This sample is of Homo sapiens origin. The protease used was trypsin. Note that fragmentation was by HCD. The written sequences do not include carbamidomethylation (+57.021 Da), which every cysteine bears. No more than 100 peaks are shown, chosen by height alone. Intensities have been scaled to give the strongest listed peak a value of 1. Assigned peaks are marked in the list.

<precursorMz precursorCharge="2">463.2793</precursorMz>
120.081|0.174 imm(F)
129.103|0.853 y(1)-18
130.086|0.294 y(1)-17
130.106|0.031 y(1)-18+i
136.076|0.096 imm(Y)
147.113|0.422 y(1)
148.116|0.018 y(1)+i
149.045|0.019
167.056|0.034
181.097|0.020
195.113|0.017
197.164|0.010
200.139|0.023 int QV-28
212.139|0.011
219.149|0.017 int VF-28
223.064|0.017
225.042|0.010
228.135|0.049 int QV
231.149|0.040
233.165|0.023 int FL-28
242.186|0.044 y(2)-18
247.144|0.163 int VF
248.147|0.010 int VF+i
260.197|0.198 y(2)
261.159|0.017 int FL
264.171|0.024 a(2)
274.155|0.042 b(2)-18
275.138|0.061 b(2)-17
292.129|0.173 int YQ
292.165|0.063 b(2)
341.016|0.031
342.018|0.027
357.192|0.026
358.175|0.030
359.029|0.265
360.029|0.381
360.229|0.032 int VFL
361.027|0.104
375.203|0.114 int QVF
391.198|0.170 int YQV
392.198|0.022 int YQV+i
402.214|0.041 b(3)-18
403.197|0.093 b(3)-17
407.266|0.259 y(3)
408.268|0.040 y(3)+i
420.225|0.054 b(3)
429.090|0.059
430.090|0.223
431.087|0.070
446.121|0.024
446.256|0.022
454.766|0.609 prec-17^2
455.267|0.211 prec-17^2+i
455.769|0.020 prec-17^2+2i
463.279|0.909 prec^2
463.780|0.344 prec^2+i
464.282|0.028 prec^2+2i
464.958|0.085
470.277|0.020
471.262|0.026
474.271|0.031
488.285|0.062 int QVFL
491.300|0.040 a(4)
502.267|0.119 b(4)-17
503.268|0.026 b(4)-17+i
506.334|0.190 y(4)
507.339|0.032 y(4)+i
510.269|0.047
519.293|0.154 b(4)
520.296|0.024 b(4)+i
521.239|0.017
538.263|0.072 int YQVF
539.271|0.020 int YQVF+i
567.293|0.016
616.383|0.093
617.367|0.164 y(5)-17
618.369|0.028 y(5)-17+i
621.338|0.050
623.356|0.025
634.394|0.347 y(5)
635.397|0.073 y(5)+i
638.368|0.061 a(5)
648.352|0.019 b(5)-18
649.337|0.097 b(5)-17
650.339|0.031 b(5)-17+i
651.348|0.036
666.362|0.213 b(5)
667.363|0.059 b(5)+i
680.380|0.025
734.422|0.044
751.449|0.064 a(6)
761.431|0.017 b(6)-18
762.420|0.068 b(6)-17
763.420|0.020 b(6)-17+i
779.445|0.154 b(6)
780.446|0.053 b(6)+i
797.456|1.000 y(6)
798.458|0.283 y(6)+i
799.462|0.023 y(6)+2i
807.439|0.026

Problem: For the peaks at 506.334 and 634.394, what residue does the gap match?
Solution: With a residue mass of 128.059, glutamine (Q) matches the gap of 128.060.

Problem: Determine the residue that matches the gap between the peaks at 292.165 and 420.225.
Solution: It works out to 128.060, which fits glutamine (Q) (residue mass 128.059).

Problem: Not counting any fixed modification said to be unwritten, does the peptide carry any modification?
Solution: No reportable modification.

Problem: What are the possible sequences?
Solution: KYQVFLK
ID confidence: 0.99